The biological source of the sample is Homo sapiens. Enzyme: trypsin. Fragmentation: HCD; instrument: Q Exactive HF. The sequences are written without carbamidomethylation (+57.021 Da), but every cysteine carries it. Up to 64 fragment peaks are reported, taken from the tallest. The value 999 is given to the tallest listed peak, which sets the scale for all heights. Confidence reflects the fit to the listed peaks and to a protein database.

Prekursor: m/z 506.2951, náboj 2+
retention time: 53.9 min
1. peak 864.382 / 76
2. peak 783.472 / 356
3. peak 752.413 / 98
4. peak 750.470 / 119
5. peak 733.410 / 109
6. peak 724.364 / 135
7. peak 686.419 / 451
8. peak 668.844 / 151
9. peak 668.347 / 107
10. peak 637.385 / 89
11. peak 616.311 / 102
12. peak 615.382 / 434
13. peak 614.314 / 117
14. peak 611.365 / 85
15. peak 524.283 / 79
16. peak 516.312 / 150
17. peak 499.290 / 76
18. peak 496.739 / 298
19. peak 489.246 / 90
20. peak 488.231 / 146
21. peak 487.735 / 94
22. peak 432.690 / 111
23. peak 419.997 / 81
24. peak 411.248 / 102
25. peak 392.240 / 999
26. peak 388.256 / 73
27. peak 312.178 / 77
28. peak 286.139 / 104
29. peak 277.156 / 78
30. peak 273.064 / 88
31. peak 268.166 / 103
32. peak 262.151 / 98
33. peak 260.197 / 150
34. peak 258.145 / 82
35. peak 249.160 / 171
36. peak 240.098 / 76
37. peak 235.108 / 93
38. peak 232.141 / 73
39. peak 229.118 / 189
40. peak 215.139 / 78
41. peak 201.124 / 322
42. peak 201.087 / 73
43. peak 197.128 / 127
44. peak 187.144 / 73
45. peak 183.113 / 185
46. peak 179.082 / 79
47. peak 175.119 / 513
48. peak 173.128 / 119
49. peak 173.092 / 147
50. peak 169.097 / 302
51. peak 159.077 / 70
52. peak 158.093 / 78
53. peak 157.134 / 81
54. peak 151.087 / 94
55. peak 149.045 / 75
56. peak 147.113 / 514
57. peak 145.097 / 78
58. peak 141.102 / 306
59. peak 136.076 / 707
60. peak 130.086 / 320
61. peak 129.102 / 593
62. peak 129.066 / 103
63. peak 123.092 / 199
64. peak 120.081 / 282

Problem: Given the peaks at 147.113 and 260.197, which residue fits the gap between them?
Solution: With a residue mass of 113.084, leucine or isoleucine (L/I) matches the gap of 113.084.

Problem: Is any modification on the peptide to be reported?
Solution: None to report.

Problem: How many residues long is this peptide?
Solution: Residues: 9.

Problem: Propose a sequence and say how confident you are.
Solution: LDPAVQQLK (prob. 99%)

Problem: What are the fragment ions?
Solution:
y1-H2O	129.102
y1-NH3	130.086
y1	147.113
a2	201.124
b2	229.118
y2	260.197
int. PAV	268.166
y3	388.256
y7(2+)	392.240
y4-NH3	499.290
y4	516.312
int. PAVQQ	524.283
y5	615.382
y6	686.419
y7	783.472

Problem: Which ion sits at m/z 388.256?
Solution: The ion at m/z 388.256 is y3, corresponding to the last 3 residues (QLK), charge 1+.